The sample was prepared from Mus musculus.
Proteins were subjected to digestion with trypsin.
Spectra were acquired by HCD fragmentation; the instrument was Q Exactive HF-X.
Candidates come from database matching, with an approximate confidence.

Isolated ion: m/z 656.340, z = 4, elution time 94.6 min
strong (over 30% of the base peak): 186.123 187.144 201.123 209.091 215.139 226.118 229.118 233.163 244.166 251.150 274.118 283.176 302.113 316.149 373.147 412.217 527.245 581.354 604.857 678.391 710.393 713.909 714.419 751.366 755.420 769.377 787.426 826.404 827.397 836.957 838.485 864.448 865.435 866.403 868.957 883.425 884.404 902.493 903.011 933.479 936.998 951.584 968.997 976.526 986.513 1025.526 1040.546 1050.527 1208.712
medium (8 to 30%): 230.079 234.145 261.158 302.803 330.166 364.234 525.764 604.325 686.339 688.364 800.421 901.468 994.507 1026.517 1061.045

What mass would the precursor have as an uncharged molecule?
Evaluating 4 × (m/z − 1.00728) gives 2621.331 Da.

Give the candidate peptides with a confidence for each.
TVDWALAEYM[+15.9949]AFGSLLKEGIHVR (confidence 0.99)

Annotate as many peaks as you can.
201.123 → b2
316.149 → b3
373.147 → int(DWA)
581.354 → y5
604.857 → y11 2+
678.391 → y12 2+
710.393 → y6
713.909 → y13 2+
787.426 → y14 2+
836.957 → y15-CH4SO 2+
838.485 → y7
868.957 → y15 2+
933.479 → y16 2+
936.998 → y17-CH4SO 2+
968.997 → y17 2+
1208.712 → y11

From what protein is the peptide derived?
2-oxoglutarate dehydrogenase complex component E1 (Ogdh, Q60597), residues 650 to 672 (shared; other genes: 1).

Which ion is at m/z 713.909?
Peak m/z 713.909 -> y13 2+: the last 13 residues (AFGSLLKEGIHVR), charge 2+.

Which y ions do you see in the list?
y5, y6, y7, y11, y12, y13, y14, y15, y16 and y17.